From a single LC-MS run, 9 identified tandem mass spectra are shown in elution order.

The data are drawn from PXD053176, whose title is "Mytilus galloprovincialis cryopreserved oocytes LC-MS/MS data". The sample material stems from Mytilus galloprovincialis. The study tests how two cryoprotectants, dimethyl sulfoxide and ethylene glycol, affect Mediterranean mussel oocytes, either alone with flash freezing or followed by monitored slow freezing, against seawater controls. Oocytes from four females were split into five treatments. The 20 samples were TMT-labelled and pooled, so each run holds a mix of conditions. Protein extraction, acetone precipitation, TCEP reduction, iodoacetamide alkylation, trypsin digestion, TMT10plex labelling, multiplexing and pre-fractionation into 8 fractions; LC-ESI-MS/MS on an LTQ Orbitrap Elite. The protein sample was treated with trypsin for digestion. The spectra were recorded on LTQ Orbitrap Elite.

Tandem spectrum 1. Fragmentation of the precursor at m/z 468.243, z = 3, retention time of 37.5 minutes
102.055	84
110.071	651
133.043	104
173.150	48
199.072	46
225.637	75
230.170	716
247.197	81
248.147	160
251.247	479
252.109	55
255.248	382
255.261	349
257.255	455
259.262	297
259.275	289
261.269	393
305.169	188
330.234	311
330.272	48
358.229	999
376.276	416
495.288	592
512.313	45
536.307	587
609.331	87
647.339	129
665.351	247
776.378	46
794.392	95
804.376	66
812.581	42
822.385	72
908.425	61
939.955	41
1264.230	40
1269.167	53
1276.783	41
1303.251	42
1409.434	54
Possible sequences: {"(tmt)-QHNEEC(cam)K(tmt)": "99%"}
Formula: C52[13C]8H97N15[15N]2O19S | Bond coverage: 6 of 6 | Order not fixed by the main ion series: none
What each peak is: 376.276 is y1, 536.307 is y2, 665.351 is y3, 794.392 is y4, 358.229 is b1, 495.288 is b2, 248.147 is b2++, 609.331 is b3, 305.169 is b3++, 647.339 is y3-H2O, 776.378 is y4-H2O, 330.234 is a1, 252.109 is internal HN, 102.055 is immonium E, 110.071 is immonium H, 133.043 is immonium C(cam), 230.170 is whole tag

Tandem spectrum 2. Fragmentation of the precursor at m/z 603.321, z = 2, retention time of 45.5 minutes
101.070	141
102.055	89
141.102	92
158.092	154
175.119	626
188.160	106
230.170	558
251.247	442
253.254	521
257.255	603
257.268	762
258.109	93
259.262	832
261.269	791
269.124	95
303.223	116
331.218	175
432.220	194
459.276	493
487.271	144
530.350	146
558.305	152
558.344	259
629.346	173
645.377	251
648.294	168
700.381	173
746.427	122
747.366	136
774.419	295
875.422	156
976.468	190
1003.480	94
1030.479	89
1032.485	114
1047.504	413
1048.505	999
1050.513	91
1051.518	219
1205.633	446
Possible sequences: {"(tmt)-TQVSEQER": "99%"}
Formula: C46[13C]4H85N14[15N]O19 | Bond coverage: 6 of 7 | From protein: Lectin, mannose-binding 1 (MGAL_10B045010, A0A8B6CGY0) | Order not fixed by the main ion series: Q6-E7
What each peak is: 175.119 is y1, 432.220 is y3, 648.294 is y5, 747.366 is y6, 875.422 is y7, 331.218 is b1, 459.276 is b2, 558.344 is b3, 645.377 is b4, 774.419 is b5, 158.092 is y1-NH3, 303.223 is a1, 530.350 is a3, 746.427 is a5, 1205.633 is precursor, 101.070 is immonium Q, 102.055 is immonium E, 230.170 is whole tag

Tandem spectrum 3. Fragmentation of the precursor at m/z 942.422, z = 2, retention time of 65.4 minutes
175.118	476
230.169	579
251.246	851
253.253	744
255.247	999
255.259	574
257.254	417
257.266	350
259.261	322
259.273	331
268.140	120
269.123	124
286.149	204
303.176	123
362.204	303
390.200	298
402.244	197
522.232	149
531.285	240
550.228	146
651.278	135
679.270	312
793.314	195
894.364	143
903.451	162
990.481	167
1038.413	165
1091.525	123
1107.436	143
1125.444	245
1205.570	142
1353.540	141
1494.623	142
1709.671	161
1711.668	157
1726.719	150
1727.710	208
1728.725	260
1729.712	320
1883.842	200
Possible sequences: {"(tmt)-C(cam)C(cam)ENTSGSVEEVQR": "99%"}
Formula: C70[13C]4H123N22[15N]O30S2 | Bond coverage: 12 of 13 | From protein: Protein FAM136A (MGAL_10B013785, A0A8B6EIP6) | Order not fixed by the main ion series: V9-E10
What each peak is: 175.118 is y1, 303.176 is y2, 402.244 is y3, 531.285 is y4, 903.451 is y8, 990.481 is y9, 1091.525 is y10, 1205.570 is y11, 390.200 is b1, 550.228 is b2, 679.270 is b3, 793.314 is b4, 894.364 is b5, 1038.413 is b7, 1125.444 is b8, 286.149 is y2-NH3, 1107.436 is b8-H2O, 362.204 is a1, 522.232 is a2, 651.278 is a3, 1883.842 is precursor, 230.169 is whole tag

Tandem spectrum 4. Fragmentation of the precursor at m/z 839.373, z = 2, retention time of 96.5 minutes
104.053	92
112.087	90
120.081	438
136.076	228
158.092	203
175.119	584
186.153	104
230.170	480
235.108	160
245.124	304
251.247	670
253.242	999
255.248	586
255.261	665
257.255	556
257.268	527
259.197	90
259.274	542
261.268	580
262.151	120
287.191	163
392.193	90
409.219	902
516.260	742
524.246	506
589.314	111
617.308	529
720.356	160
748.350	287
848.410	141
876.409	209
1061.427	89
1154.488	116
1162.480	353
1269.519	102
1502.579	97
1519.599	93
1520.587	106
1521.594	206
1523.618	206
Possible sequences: {"(tmt)-GNDTMQYDDFSR": "99%"}
Formula: C67[13C]4H105N18[15N]O26S | Bond coverage: 9 of 11 | From protein: EF-hand domain-containing protein (MGAL_10B002775, A0A8B6FME1) | Order not fixed by the main ion series: N2-D3, Y7-D8
What each peak is: 175.119 is y1, 262.151 is y2, 409.219 is y3, 524.246 is y4, 1061.427 is y8, 1162.480 is y9, 287.191 is b1, 516.260 is b3, 617.308 is b4, 748.350 is b5, 876.409 is b6, 1154.488 is b8, 1269.519 is b9, 158.092 is y1-NH3, 245.124 is y2-NH3, 392.193 is y3-NH3, 259.197 is a1, 589.314 is a4, 720.356 is a5, 848.410 is a6, 235.108 is internal FS, 104.053 is immonium M, 112.087 is immonium R-NH3, 120.081 is immonium F, 136.076 is immonium Y, 230.170 is whole tag

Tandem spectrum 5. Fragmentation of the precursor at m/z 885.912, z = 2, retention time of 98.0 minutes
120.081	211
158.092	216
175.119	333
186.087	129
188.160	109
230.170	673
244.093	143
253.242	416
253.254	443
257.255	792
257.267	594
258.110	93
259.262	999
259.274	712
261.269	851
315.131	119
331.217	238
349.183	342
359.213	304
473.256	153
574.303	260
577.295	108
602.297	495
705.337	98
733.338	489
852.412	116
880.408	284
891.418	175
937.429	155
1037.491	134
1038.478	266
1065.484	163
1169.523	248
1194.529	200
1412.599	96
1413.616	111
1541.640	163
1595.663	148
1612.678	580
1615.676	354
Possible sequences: {"(tmt)-ENEMFGQEVESSR": "99%"}
Formula: C70[13C]4H116N19[15N]O28S | Bond coverage: 10 of 12 | From protein: Mitochondrial potassium channel ATP-binding subunit (MGAL_10B066949, A0A8B6FTN0) | Order not fixed by the main ion series: V9-E10
What each peak is: 175.119 is y1, 349.183 is y3, 577.295 is y5, 891.418 is y8, 1038.478 is y9, 1169.523 is y10, 1412.599 is y12, 359.213 is b1, 473.256 is b2, 602.297 is b3, 733.338 is b4, 880.408 is b5, 937.429 is b6, 1065.484 is b7, 1194.529 is b8, 158.092 is y1-NH3, 331.217 is a1, 574.303 is a3, 852.412 is a5, 1037.491 is a7, 315.131 is internal GQE, 120.081 is immonium F, 230.170 is whole tag

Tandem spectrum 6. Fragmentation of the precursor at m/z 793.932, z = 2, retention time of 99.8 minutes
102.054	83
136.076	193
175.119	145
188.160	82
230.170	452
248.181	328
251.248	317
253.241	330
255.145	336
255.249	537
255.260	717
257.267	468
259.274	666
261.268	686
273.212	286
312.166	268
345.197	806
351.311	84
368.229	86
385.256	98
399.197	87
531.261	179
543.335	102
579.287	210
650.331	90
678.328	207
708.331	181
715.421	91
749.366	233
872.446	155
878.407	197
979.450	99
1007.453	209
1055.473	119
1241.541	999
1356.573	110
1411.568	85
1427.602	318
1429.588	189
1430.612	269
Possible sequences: {"(tmt)-GIVTDAETGEPIR": "90%"}
Formula: C65[13C]4H116N17[15N]O24 | Bond coverage: 3 of 12 | From protein: Carboxypeptidase E (MGAL_10B082010, A0A8B6EQP5) | Order not fixed by the main ion series: G1-D5, A6-E10, P11-I12
What each peak is: 175.119 is y1, 385.256 is y3, 872.446 is y8, 715.421 is b5, 368.229 is y3-NH3, 102.054 is immonium E, 230.170 is whole tag

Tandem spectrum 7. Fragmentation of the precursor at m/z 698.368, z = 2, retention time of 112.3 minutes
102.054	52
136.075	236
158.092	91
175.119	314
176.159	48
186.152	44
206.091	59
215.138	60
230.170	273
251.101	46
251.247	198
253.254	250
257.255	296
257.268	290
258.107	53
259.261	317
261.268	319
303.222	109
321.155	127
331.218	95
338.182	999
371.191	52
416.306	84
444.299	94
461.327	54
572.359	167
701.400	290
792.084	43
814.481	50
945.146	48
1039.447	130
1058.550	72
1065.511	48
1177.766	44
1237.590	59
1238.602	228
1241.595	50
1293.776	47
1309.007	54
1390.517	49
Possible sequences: {"(tmt)-TLQEIEDYR": "99%"}
Formula: C58[13C]4H99N14[15N]O21 | Bond coverage: 7 of 8 | From protein: Sec1 family domain-containing protein 1 (MGAL_10B034294, A0A8B6CFI8) | Order not fixed by the main ion series: E6-D7
What each peak is: 175.119 is y1, 338.182 is y2, 1065.511 is y8, 331.218 is b1, 444.299 is b2, 572.359 is b3, 701.400 is b4, 814.481 is b5, 1058.550 is b7, 158.092 is y1-NH3, 321.155 is y2-NH3, 303.222 is a1, 416.306 is a2, 258.107 is internal QE, 371.191 is internal LQE, 102.054 is immonium E, 136.075 is immonium Y, 230.170 is whole tag

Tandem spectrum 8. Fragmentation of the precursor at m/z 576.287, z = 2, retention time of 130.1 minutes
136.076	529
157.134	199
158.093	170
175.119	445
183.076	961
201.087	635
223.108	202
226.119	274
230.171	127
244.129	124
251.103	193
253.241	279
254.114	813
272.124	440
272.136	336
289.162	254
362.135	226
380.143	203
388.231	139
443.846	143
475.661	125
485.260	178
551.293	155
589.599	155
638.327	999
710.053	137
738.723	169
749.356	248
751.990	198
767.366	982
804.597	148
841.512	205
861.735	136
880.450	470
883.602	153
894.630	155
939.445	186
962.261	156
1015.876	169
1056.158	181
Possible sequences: {"(ac)-ASALESYVNR": "99%"}
Formula: C49H78N14O18 | Bond coverage: 8 of 9 | From protein: U6 snRNA-associated Sm-like protein LSm8 (LSM8, A0A8B6DZU9) | Order not fixed by the main ion series: A1-S2
What each peak is: 175.119 is y1, 289.162 is y2, 388.231 is y3, 551.293 is y4, 638.327 is y5, 767.366 is y6, 880.450 is y7, 201.087 is b2, 272.124 is b3, 158.093 is y1-NH3, 272.136 is y2-NH3, 749.356 is y6-H2O, 183.076 is b2-H2O, 254.114 is b3-H2O, 244.129 is a3, 223.108 is internal SY-CO, 251.103 is internal SY, 362.135 is internal ESY-H2O, 380.143 is internal ESY, 136.076 is immonium Y

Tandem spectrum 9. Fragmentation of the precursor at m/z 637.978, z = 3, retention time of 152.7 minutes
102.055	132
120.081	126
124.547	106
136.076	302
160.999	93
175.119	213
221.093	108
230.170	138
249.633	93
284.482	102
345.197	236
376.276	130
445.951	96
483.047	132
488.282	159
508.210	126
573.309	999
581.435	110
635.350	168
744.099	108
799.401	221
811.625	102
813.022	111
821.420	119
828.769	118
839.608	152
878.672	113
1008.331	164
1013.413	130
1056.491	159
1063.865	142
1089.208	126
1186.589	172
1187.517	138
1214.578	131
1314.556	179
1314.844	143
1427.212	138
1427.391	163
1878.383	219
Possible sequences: {"(tmt)-DLDPEEYGEFLAER": "99%"}
Formula: C82[13C]4H127N18[15N]O30 | Bond coverage: 7 of 13 | Order not fixed by the main ion series: L2-D3, P4-E5, E6-Y7, G8-E9, L11-E13
What each peak is: 175.119 is y1, 488.282 is y4, 635.350 is y5, 821.420 is y7, 345.197 is b1, 573.309 is b3, 799.401 is b5, 102.055 is immonium E, 120.081 is immonium F, 136.076 is immonium Y, 230.170 is whole tag